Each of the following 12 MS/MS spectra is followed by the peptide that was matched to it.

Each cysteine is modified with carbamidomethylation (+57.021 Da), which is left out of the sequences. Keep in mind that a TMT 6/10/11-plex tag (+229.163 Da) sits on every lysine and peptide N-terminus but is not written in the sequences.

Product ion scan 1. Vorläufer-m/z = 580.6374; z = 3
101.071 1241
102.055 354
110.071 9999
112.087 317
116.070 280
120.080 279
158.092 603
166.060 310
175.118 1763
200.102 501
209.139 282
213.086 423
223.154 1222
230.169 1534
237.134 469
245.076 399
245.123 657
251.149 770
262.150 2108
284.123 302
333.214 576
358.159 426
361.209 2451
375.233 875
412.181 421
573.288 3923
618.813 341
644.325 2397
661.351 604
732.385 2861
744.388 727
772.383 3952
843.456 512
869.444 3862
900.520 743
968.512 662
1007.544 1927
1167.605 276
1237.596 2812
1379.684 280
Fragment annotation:
mz,ion
101.07,imm(Q)
102.06,imm(E)
110.07,imm(H)
112.09,imm(R-NH3)
158.09,y1-NH3+
175.12,y1+
200.10,int(AQ)
209.14,int(VH-CO)
213.09,int(PD)
223.15,int(HI-CO)
230.17,intact tag
237.13,int(VH)
245.08,int(DE)
245.12,y2-NH3+
251.15,int(HI)
262.15,y2+
284.12,int(PDA)
333.21,a1+
358.16,int(IDE)
361.21,b1+
375.23,y3+
412.18,int(PDAQ)
573.29,b3+
618.81,b9++
644.33,b4+
732.39,y6+
744.39,a5+
772.38,b5+
869.44,y7+
968.51,y8+
1167.61,y10+
1379.68,y12+
Match: MPDAQVHIDELSR
Estimated confidence: 99%
Mass error: +1.6 ppm; Backbone bonds with an ion: 10 of 12; Protein: Uncharacterized protein (NEMVEDRAFT_v1g248472, A7T185)

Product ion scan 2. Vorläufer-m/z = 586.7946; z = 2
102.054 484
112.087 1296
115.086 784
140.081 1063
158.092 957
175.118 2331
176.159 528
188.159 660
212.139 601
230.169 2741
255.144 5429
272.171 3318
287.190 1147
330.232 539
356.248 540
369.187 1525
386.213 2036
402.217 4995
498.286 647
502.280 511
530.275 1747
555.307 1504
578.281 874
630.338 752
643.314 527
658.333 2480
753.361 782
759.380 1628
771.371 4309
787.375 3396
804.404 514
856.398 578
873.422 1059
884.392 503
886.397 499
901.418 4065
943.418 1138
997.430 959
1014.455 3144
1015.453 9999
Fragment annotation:
mz,ion
102.05,imm(E)
112.09,imm(R-NH3)
158.09,y1-NH3+
175.12,y1+
230.17,intact tag
255.14,y2-NH3+
272.17,y2+
287.19,b1+
369.19,y3-NH3+
386.21,y3+
402.22,b2+
502.28,a3+
530.28,b3+
578.28,parent-NH3++
630.34,a4+
643.31,y5+
658.33,b4+
753.36,y6-H2O+
759.38,a5+
771.37,y6+
787.38,b5+
873.42,a6+
884.39,b6-NH3+
886.40,y7+
901.42,b6+
Match: GDQQENPR
Estimated confidence: 99%
Mass error: -3.2 ppm; Backbone bonds with an ion: 7 of 7; Protein: Uncharacterized protein (NEMVEDRAFT_v1g197457, A7RI46)

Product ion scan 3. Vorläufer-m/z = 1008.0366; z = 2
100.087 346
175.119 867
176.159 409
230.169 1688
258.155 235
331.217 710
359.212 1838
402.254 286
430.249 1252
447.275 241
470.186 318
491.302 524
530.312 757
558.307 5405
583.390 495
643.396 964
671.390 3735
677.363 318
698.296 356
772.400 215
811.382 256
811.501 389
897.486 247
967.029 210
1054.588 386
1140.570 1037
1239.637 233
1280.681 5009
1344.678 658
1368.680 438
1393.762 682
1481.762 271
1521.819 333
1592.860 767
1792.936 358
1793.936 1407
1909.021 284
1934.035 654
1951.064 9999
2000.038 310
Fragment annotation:
mz,ion
175.12,y1+
230.17,intact tag
258.16,y2-CH4SO+
331.22,a1+
359.21,b1+
402.25,a2+
430.25,b2+
470.19,int(PENE)
530.31,a3+
558.31,b3+
583.39,y5-CH4SO+
643.40,a4+
671.39,b4+
698.30,int(PENEVE)
811.50,y7-CH4SO+
897.49,b6+
1054.59,y9-CH4SO+
1140.57,b8+
1239.64,b9+
1280.68,y11-CH4SO+
1344.68,y11+
1368.68,b10+
1393.76,y12-CH4SO+
1481.76,b11+
1521.82,y13-CH4SO+
1592.86,y14-CH4SO+
Match: EAQIPENEVELLVM(+15.99)R
Estimated confidence: 99%
Mass error: -1.1 ppm; Backbone bonds with an ion: 10 of 14; Protein: 26S proteasome non-ATPase regulatory subunit 13 (NEMVEDRAFT_v1g79078, A7RF73)

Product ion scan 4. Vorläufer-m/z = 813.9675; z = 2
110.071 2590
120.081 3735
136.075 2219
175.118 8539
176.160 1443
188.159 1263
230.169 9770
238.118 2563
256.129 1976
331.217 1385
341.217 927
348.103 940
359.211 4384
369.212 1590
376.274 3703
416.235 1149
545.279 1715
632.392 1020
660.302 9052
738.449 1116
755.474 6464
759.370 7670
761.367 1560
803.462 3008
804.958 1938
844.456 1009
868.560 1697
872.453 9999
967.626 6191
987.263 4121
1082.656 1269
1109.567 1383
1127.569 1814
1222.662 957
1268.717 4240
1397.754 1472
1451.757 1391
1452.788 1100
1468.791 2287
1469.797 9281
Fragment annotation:
mz,ion
175.12,y1+
230.17,intact tag
238.12,int(PGT-H2O)
256.13,int(PGT)
331.22,a1+
359.21,b1+
369.21,int(IPGT)
416.24,b2+
545.28,b3+
660.30,b4+
738.45,y7-NH3+
755.47,y7+
759.37,b5+
804.96,parent-H2O++
844.46,a6+
868.56,y8+
872.45,b6+
967.63,y9+
1082.66,y10+
1109.57,b9-H2O+
1127.57,b9+
1268.72,y12+
Match: EGEDVIPGTILVR
Estimated confidence: 99%
Mass error: +0.8 ppm; Backbone bonds with an ion: 8 of 12; Protein: Large ribosomal subunit protein bL27m (NEMVEDRAFT_v1g246003, A7SLC3)

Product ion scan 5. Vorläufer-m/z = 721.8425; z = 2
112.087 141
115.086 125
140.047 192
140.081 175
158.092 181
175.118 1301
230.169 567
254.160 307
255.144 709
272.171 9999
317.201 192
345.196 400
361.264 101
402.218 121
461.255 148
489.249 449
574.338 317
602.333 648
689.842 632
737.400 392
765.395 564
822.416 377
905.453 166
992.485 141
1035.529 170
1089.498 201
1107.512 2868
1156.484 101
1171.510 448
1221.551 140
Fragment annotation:
mz,ion
112.09,imm(R-NH3)
158.09,y1-NH3+
175.12,y1+
230.17,intact tag
254.16,y2-H2O+
255.14,y2-NH3+
272.17,y2+
317.20,a1+
345.20,b1+
402.22,b2+
461.26,a3+
489.25,b3+
574.34,a4+
602.33,b4+
689.84,parent-CH4SO++
737.40,a5+
765.40,b5+
822.42,b6+
905.45,b7-CH4SO+
992.49,b8-CH4SO+
1107.51,b9-CH4SO+
1171.51,b9+
Match: DGSLYGM(+15.99)SDPR
Estimated confidence: 99%
Mass error: -0.4 ppm; Backbone bonds with an ion: 8 of 10; Protein: Gamma-glutamyltransferase (NEMVEDRAFT_v1g189103, A7SF26)

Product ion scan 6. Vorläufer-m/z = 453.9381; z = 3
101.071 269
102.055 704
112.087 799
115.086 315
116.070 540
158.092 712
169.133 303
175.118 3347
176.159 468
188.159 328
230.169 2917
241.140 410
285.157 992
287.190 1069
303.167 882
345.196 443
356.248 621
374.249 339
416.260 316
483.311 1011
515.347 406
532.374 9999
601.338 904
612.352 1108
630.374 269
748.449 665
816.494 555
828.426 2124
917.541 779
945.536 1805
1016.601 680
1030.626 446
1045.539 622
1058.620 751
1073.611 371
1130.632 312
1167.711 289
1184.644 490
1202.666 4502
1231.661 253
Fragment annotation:
mz,ion
102.06,imm(E)
112.09,imm(R-NH3)
158.09,y1-NH3+
175.12,y1+
230.17,intact tag
287.19,b1+
356.25,a2+
483.31,b3+
515.35,y2-NH3+
532.37,y2+
612.35,b4+
630.37,y3-NH3+
748.45,y4+
828.43,b6+
1073.61,y7+
Match: GPVETDKR
Estimated confidence: 99%
Mass error: +0.1 ppm; Backbone bonds with an ion: 5 of 7; Protein: ATP synthase subunit beta (NEMVEDRAFT_v1g230667, A7SPP0)

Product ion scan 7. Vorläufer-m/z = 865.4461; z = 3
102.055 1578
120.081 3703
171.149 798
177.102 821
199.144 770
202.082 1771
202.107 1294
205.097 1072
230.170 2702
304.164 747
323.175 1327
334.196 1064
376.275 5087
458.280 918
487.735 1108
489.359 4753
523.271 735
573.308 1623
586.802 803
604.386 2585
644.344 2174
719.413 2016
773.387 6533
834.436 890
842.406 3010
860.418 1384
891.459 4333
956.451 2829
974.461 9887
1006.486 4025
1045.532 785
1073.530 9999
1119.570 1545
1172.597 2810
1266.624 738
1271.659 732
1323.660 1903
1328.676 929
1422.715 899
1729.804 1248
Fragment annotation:
mz,ion
102.06,imm(E)
120.08,imm(F)
171.15,int(VV-CO)
177.10,int(GF-CO)
199.14,int(VV)
202.08,int(SN)
205.10,int(GF)
230.17,intact tag
304.16,int(VGF)
376.28,y1+
458.28,b2+
489.36,y2+
573.31,b3+
604.39,y3+
644.34,b4+
719.41,y4+
773.39,b5+
834.44,y5+
842.41,b6-H2O+
860.42,b6+
891.46,y6+
956.45,b7-H2O+
974.46,b7+
1006.49,y7+
1045.53,a8+
1073.53,b8+
1119.57,y8+
1172.60,b9+
1271.66,b10+
1323.66,y10+
1328.68,b11+
Match: LDDAESNVVVGFLDGDDDLK
Estimated confidence: 99%
Mass error: -0.0 ppm; Backbone bonds with an ion: 18 of 19; Protein: Protein disulfide-isomerase (NEMVEDRAFT_v1g218982, A7SXD7)

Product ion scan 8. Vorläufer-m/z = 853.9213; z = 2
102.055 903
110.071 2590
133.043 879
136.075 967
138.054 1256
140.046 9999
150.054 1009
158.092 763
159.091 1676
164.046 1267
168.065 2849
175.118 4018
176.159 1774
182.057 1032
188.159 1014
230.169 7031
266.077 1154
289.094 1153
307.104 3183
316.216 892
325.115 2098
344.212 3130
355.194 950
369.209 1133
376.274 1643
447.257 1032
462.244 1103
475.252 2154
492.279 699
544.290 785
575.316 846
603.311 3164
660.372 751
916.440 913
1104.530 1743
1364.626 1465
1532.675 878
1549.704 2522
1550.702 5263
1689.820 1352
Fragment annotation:
mz,ion
102.06,imm(E)
158.09,y1-NH3+
159.09,imm(W)
175.12,y1+
230.17,intact tag
316.22,a1+
344.21,b1+
447.26,a2+
462.24,y3+
475.25,b2+
575.32,a3+
603.31,b3+
916.44,b6+
1104.53,y9+
Match: NMQPSEISEWTR
Estimated confidence: 99%
Mass error: -0.9 ppm; Backbone bonds with an ion: 6 of 11; Protein: Large ribosomal subunit protein mL43 (NEMVEDRAFT_v1g80692, A7RGJ5)

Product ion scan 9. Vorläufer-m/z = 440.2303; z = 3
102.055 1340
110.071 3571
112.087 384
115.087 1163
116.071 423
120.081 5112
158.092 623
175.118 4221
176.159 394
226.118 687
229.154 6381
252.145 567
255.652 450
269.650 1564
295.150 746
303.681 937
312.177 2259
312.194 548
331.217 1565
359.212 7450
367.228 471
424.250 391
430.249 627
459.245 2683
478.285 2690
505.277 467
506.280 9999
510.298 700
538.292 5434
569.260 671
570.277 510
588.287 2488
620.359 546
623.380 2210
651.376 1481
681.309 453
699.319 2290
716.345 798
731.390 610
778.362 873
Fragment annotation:
mz,ion
102.06,imm(E)
110.07,imm(H)
112.09,imm(R-NH3)
120.08,imm(F)
158.09,y1-NH3+
175.12,y1+
226.12,int(PQ)
295.15,y2-NH3+
312.18,y2+
331.22,a1+
359.21,b1+
459.25,y3+
478.29,a2+
506.28,b2+
570.28,y4-H2O+
588.29,y4+
699.32,y5-NH3+
716.35,y5+
731.39,b4+
Match: EFPQEFHR
Estimated confidence: 99%
Mass error: +1.7 ppm; Backbone bonds with an ion: 7 of 7; Protein: Potassium channel domain-containing protein (NEMVEDRAFT_v1g218492, A7SWC0)

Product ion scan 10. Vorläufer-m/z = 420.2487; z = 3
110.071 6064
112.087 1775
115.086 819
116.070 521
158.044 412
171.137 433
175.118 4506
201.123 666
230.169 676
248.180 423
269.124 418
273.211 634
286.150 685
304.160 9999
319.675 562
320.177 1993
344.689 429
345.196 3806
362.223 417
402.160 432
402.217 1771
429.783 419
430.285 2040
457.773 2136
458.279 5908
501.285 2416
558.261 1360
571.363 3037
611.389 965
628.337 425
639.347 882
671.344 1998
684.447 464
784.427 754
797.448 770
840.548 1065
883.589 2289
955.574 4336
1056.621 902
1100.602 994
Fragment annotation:
mz,ion
112.09,imm(R-NH3)
175.12,y1+
230.17,intact tag
286.15,y2-H2O+
304.16,y2+
344.69,y5++
345.20,b1+
402.16,y3-NH3+
430.29,a2+
457.77,y7++
458.28,b2+
558.26,y4-NH3+
571.36,b3+
671.34,y5-NH3+
684.45,b4+
784.43,y6-NH3+
840.55,b5+
955.57,b6+
Match: DILLRDER
Estimated confidence: 99%
Mass error: -0.1 ppm; Backbone bonds with an ion: 7 of 7

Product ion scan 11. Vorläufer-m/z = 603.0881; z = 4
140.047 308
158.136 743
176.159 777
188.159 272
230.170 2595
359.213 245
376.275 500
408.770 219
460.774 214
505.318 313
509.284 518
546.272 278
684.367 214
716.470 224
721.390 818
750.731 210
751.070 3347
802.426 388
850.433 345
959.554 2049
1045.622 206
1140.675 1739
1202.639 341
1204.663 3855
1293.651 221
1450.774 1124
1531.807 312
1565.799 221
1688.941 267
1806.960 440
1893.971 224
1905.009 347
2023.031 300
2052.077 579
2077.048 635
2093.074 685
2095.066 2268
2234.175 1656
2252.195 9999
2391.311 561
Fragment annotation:
mz,ion
230.17,intact tag
359.21,b1+
376.28,y1+
505.32,y2+
716.47,b2+
721.39,y4+
850.43,y5+
959.55,b4+
1202.64,b6+
1450.77,y8+
1565.80,y9+
1688.94,b8+
1905.01,b10+
Match: EKQDNEKESEEK
Estimated confidence: 99%
Mass error: +1.1 ppm; Backbone bonds with an ion: 9 of 11; Protein: PCI domain-containing protein (NEMVEDRAFT_v1g20376, A7S347)

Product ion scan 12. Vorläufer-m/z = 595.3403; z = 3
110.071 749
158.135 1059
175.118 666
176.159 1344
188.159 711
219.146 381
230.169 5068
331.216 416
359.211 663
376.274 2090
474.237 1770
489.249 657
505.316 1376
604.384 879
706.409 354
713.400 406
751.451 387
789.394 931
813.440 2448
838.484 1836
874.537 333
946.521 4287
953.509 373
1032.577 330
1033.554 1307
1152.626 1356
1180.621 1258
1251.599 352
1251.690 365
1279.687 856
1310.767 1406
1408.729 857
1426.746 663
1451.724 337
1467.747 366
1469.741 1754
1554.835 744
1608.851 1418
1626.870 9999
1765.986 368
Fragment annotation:
mz,ion
230.17,intact tag
331.22,a1+
359.21,b1+
376.27,y1+
474.24,b2+
505.32,y2+
604.38,y3+
713.40,y8++
751.45,y4+
838.48,y5+
946.52,b4+
953.51,y6+
1033.55,b5+
1152.63,a6+
1180.62,b6+
1251.69,a7+
1279.69,b7+
1310.77,y7+
1408.73,b8+
Match: EDKDSFVEK
Estimated confidence: 99%
Mass error: +1.0 ppm; Backbone bonds with an ion: 8 of 8; Protein: Tudor domain-containing protein (NEMVEDRAFT_v1g246510, A7SP53)

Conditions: Sample source (organism): Nematostella vectensis. The sample was digested using trypsin. Mass spectrometer used: Q Exactive.